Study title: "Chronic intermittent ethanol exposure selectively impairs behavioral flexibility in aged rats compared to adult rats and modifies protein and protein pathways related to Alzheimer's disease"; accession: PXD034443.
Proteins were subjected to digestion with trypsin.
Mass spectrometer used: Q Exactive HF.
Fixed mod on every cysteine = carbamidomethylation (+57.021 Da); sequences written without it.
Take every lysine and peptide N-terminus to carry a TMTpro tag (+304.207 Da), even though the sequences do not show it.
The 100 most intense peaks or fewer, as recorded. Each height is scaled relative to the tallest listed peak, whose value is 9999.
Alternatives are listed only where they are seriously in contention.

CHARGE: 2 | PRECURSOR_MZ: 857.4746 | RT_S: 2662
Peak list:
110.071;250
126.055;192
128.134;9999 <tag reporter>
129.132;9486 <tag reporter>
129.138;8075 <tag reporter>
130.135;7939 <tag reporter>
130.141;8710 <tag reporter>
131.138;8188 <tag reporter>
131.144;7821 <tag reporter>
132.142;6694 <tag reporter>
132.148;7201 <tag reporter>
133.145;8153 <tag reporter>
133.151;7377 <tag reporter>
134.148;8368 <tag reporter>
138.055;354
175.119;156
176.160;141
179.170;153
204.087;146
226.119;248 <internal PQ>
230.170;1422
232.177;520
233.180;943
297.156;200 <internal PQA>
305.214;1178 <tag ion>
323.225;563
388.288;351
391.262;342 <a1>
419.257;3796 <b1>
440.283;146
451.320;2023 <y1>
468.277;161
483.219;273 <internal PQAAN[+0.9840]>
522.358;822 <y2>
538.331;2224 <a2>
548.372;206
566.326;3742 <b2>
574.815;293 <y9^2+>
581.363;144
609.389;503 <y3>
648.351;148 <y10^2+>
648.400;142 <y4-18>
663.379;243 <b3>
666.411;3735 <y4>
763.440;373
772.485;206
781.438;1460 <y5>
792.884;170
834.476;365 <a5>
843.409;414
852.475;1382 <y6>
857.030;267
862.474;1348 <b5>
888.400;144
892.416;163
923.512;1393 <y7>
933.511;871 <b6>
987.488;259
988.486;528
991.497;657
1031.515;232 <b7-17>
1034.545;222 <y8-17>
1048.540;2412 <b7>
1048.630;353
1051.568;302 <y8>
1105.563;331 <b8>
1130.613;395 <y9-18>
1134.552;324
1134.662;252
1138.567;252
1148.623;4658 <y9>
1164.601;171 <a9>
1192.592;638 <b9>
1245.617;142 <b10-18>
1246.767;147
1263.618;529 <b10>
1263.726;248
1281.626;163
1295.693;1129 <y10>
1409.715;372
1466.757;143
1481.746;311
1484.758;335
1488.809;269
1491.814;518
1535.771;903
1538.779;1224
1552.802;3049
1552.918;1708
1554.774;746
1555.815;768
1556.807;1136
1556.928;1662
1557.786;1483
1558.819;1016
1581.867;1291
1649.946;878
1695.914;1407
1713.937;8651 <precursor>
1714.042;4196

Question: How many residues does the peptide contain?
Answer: It contains 11 residues.

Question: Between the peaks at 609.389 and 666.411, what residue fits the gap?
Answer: Observed difference: 57.022. Matching residue: glycine (G). Residue mass: 57.021.

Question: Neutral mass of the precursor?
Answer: By the relation M = (m/z − 1.00728) × 2, M is 1712.935 Da.

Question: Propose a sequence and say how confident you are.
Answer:
1. NFPQAAN[+0.9840]GSAK	almost certain

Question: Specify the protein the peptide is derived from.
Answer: Acyl-protein thioesterase 2 (Lypla2, Q9QYL8), residues 154 to 164.